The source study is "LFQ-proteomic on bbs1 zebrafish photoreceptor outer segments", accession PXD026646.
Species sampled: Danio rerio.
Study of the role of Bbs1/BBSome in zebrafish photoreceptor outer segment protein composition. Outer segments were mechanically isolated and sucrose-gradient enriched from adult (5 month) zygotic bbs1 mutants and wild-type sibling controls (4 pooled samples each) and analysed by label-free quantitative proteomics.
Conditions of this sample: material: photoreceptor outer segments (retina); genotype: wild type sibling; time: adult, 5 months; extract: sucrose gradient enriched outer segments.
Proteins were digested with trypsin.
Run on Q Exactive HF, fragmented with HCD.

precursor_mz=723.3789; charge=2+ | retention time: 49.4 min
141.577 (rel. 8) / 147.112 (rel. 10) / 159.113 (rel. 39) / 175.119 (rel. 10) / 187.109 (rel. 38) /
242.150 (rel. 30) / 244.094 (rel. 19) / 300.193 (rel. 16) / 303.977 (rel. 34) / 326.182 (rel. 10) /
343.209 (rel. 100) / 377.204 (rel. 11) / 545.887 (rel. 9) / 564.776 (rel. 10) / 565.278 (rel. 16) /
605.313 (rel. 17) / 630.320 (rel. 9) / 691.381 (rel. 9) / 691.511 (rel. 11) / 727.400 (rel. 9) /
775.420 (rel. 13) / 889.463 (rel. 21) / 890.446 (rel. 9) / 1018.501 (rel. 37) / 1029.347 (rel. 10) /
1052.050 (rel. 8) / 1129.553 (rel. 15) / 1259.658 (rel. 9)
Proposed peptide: SVLQENGIEVTEK
Confidence in the match: 0.99
Formula: C61H104N16O24
Cleavages seen: 8 of 12
Protein match: D-3-phosphoglycerate dehydrogenase (phgdh, F1QEY8)
Observed mass: 1444.743 Da
Order not fixed by the main ion series: S1-V2, G7-I8, E9-V10, T11-E12
Annotated peaks: 147.112 y1; 377.204 y3; 605.313 y5; 775.420 y7; 889.463 y8; 1018.501 y9; 1259.658 y11; 630.320 y11 2+; 187.109 b2; 300.193 b3; 1129.553 y10-NH3; 564.776 y10-H2O 2+; 565.278 y10-NH3 2+; 159.113 a2; 242.150 int LQ; 244.094 int EN